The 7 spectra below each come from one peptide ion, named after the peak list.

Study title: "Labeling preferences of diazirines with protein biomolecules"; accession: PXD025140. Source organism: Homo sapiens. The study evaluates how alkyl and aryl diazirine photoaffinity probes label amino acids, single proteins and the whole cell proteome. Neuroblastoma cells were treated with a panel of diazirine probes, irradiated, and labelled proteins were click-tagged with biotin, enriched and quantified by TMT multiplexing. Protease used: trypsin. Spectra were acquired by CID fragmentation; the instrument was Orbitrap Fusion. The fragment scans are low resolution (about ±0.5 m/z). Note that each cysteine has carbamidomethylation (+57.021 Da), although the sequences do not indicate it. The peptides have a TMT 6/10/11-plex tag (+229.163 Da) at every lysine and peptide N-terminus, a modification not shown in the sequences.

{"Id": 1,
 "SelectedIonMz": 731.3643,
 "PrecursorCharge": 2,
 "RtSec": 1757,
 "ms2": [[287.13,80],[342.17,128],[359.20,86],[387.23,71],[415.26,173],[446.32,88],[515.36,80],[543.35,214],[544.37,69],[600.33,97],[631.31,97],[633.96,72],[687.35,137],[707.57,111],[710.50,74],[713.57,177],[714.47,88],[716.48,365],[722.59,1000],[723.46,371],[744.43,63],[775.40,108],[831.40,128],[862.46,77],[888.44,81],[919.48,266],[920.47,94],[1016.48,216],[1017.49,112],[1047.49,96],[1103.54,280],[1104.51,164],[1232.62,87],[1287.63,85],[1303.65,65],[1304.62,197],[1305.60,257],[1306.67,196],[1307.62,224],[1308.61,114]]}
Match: GQQGSGSGQSPSR
Posterior probability: 99%
Mass error: -2.1 ppm; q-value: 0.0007; Precursor neutral mass: 1460.714 Da
Fragment assignments:
359.20 → y3
446.32 → y4
631.31 → y6
775.40 → y8
862.46 → y9
919.48 → y10
1047.49 → y11
287.13 → b1
415.26 → b2
543.35 → b3
600.33 → b4
687.35 → b5
744.43 → b6
831.40 → b7
888.44 → b8
1016.48 → b9
1103.54 → b10
1287.63 → b12
342.17 → y3-NH3
387.23 → a2
515.36 → a3
722.59 → precursor-H2O^2
544.37 → b3+i
920.47 → y10+i
1017.49 → b9+i
1104.51 → b10+i

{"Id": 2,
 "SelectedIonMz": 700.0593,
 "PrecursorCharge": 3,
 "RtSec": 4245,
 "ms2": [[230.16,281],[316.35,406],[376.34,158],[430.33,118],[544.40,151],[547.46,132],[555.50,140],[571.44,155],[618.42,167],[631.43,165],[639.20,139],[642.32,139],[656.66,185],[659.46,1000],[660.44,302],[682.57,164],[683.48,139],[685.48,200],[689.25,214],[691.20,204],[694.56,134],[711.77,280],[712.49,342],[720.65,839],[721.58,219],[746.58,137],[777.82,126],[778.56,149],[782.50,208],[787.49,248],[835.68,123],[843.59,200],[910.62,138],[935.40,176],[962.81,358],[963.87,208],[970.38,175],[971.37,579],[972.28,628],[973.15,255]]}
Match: SLNN[Deamidated]QFASFIDKVR
Posterior probability: 95%
Mass error: -3.0 ppm; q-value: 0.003; Precursor neutral mass: 2097.156 Da
Fragment assignments:
631.43 → y3
316.35 → y3^2
746.58 → y4
656.66 → y9^2
720.65 → y10^2
430.33 → b2
544.40 → b3
659.46 → b4
787.49 → b5
962.81 → b13^2
642.32 → b4-NH3
660.44 → b4+i

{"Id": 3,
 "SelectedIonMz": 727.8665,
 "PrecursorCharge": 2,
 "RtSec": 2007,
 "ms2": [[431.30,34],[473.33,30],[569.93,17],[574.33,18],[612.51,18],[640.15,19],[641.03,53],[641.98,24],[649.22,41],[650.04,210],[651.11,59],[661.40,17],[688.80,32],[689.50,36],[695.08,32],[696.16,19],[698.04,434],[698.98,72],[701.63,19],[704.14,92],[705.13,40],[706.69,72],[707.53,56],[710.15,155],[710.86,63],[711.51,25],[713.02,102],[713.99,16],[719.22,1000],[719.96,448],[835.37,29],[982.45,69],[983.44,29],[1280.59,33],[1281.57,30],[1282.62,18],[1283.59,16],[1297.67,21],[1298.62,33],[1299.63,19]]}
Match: SRFSSSGGGGGGGR
Posterior probability: 95%
Mass error: -2.8 ppm; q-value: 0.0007; Precursor neutral mass: 1453.718 Da
Fragment assignments:
835.37 → y11
982.45 → y12
473.33 → b2
1280.59 → b13
689.50 → b4-H2O
719.22 → precursor-H2O^2
983.44 → y12+i
1281.57 → b13+i

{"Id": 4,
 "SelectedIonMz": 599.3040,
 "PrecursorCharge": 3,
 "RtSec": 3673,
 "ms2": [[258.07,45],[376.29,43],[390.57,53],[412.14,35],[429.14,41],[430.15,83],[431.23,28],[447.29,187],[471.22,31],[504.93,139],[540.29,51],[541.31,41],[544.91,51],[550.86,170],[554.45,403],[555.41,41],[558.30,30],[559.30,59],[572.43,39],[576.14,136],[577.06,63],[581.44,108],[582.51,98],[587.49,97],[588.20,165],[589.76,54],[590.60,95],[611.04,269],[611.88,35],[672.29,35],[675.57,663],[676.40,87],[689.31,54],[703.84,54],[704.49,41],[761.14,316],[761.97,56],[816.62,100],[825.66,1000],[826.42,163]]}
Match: LGEHNIDVLEGNEQ
Posterior probability: 99%
Mass error: -2.7 ppm; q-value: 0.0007; Precursor neutral mass: 1794.890 Da
Fragment assignments:
447.29 → y4
576.14 → y5
689.31 → y6
504.93 → b7^2
554.45 → b8^2
611.04 → b9^2
675.57 → b10^2
703.84 → b11^2
761.14 → b12^2
825.66 → b13^2
258.07 → y2-H2O
429.14 → y4-H2O
430.15 → y4-NH3
558.30 → y5-H2O
559.30 → y5-NH3
672.29 → y6-NH3
816.62 → b13-H2O^2
431.23 → y4-NH3+i
577.06 → y5+i

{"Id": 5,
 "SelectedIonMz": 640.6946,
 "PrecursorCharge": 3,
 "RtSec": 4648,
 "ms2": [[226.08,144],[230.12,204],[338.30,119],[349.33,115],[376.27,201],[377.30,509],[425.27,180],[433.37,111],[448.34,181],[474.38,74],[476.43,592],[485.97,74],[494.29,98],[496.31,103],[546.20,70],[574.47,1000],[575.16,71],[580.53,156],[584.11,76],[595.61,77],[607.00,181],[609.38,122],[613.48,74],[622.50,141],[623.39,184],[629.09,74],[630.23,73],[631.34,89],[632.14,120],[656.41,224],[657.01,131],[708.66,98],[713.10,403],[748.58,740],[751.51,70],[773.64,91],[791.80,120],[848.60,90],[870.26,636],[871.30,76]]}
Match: LAAVDATVNQVLASRY
Posterior probability: 90%
Mass error: -3.1 ppm; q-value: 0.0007; Precursor neutral mass: 1919.062 Da
Fragment assignments:
338.30 → y2
425.27 → y3
496.31 → y4
609.38 → y5
708.66 → y6
485.97 → b8^2
607.00 → b10^2
656.41 → b11^2
713.10 → b12^2
748.58 → b13^2
870.26 → b15^2

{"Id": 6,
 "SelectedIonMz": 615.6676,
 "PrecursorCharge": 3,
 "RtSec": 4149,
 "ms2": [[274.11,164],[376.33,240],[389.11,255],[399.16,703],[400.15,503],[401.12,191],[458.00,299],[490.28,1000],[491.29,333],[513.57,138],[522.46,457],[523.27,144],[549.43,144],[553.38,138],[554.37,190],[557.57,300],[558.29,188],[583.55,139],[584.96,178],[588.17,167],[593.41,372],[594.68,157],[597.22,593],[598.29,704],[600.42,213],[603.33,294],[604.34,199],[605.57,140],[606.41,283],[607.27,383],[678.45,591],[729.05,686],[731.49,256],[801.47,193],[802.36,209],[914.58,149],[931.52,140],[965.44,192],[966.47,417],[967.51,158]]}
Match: EQISNLEAQITDVR
Posterior probability: 99%
Mass error: -1.8 ppm; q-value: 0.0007; Precursor neutral mass: 1843.981 Da
Fragment assignments:
274.11 → y2
389.11 → y3
490.28 → y4
603.33 → y5
731.49 → y6
802.36 → y7
931.52 → y8
600.42 → b3
801.47 → b5
914.58 → b6
522.46 → b7^2
558.29 → b8^2
678.45 → b10^2
729.05 → b11^2
491.29 → y4+i

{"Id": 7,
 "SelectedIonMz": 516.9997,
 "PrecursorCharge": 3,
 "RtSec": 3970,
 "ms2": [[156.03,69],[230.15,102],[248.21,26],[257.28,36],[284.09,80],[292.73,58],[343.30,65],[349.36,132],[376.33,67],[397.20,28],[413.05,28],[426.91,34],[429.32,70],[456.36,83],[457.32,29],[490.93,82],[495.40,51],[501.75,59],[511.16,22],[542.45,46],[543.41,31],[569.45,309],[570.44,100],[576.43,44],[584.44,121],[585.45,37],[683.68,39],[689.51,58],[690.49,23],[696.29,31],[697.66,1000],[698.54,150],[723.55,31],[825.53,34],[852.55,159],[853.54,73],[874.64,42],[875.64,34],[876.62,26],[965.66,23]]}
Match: LLLPGELAKH
Posterior probability: 99%
Mass error: -2.1 ppm; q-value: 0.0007; Precursor neutral mass: 1547.977 Da
Fragment assignments:
156.03 → y1
257.28 → y2^2
584.44 → y3
292.73 → y3^2
349.36 → y4^2
490.93 → y7^2
343.30 → b1
456.36 → b2
569.45 → b3
723.55 → b5
852.55 → b6
426.91 → b6^2
965.66 → b7
697.66 → b9^2
495.40 → y2-H2O
457.32 → b2+i
570.44 → b3+i
585.45 → y3+i
853.54 → b6+i